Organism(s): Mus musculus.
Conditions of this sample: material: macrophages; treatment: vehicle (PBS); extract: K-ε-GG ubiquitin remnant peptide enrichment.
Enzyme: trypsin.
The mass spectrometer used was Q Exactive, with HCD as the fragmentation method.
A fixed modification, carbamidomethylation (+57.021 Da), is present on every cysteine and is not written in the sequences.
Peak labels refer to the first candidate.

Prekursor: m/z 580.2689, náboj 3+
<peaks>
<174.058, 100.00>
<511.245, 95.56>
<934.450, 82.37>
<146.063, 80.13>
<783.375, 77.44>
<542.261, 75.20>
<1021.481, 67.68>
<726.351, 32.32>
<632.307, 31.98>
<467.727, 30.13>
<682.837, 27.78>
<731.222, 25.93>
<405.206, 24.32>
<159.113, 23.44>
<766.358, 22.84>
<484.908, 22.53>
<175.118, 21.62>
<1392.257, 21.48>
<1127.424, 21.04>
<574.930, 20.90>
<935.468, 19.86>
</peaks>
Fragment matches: {"a1": 146.06, "b1": 174.06, "y1": 175.12, "y3": 405.21, "y8²⁺": 467.73, "y9²⁺": 511.25, "y4": 542.26, "y10²⁺": 632.31, "y11²⁺": 682.84, "y12²⁺": 726.35, "y6": 766.36, "y13²⁺": 783.38, "y8": 934.45, "y9": 1021.48}
Proposed peptide: [+42.0106]-MNSTK[+114.0429]SPASHHTER (almost certain, 99%)
Mods: acetylation on the N-terminus and a diglycine remnant of ubiquitin on K5
Monoisotopic mass: 1737.7853 Da
Intensity explained: 83%
Bond coverage: 10 of 13
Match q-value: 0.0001
Source protein: C-type lectin domain family 4 member E (Clec4e, Q9R0Q8)
Organism: Mus musculus
Observed mass: 1737.785 Da
Stretches of unproven order: P7-A8, S9-H10, T12-E13